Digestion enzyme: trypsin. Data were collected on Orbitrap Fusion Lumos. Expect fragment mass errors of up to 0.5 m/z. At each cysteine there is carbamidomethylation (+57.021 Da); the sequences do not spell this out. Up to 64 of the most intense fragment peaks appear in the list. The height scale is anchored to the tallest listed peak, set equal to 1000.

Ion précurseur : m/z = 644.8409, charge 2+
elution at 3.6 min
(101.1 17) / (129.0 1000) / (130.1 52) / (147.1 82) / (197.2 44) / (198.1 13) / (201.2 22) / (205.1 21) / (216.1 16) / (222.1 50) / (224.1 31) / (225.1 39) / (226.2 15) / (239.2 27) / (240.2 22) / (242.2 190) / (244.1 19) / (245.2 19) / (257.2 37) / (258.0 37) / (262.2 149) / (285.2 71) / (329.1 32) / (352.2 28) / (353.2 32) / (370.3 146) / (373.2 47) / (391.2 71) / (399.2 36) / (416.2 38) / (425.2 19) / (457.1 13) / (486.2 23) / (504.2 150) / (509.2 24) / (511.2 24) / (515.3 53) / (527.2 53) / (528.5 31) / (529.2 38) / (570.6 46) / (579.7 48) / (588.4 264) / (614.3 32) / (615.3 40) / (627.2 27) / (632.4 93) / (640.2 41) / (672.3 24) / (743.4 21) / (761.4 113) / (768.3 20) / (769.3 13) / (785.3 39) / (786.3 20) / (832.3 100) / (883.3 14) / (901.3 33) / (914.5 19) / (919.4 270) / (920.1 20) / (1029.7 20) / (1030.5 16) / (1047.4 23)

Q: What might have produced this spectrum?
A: IKQSAEQLEDK
Estimated probability: 99%

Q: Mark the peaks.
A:
ion	m/z
y(1)	147.1
y(2)	262.2
y(3)	391.2
y(4)	504.2
y(5)	632.4
y(6)	761.4
y(7)	832.3
y(8)	919.4
y(9)	1047.4
y(10)++	588.4
b(2)	242.2
b(3)	370.3
b(5)	528.5
b(7)	785.3
y(1)-H2O	129.0
y(3)-H2O	373.2
y(4)-H2O	486.2
y(5)-H2O	614.3
y(5)-NH3	615.3
y(6)-H2O	743.4
y(8)-H2O	901.3
b(2)-H2O	224.1
b(2)-NH3	225.1
b(3)-H2O	352.2
b(3)-NH3	353.2
b(5)-NH3	511.2
b(7)-NH3	768.3
b(7)-NH3 isotope	769.3
b(7) isotope	786.3

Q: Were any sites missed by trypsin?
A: It contains 1, located after K2.